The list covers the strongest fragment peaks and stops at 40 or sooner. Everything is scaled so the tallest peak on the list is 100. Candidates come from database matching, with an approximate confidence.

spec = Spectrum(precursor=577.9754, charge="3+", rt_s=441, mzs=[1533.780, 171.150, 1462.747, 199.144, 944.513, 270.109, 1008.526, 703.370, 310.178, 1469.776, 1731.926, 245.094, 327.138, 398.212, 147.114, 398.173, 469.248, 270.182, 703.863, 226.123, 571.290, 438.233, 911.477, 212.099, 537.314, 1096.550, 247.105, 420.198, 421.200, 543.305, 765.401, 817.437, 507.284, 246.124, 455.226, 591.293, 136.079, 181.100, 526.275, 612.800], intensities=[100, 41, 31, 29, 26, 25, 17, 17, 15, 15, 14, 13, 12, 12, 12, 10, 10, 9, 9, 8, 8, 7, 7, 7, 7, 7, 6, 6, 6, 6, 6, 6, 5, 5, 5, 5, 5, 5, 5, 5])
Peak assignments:
147.114 → y1
310.178 → y2
438.233 → y3
537.314 → y4
911.477 → y7
1008.526 → y8
703.370 → y12++
1462.747 → y13
1533.780 → y14
199.144 → b2
270.182 → b3
1469.776 → y14-CH4SO
171.150 → a2
1731.926 → precursor
270.109 → int PGD
136.079 → immonium Y
Potential peptides: {"VVAGPGDKPM[+15.9949]INVQYK": "99%"}
Modified residues: oxidation on M10
Elemental formula: C77H126N20O23S
Calculated monoisotopic mass: 1730.9025 Da
Error: +1.1 ppm
Intensity explained: 64%
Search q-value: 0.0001
Neutral mass: 1730.904 Da

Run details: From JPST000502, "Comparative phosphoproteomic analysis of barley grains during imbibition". Experimental condition: organism: Hordeum vulgare; strain: Golden Promise; material: embryo; extract: phosphopeptide enrichment (HAMMOC, titania). Cleaved with trypsin. Which instrument? TripleTOF 5600.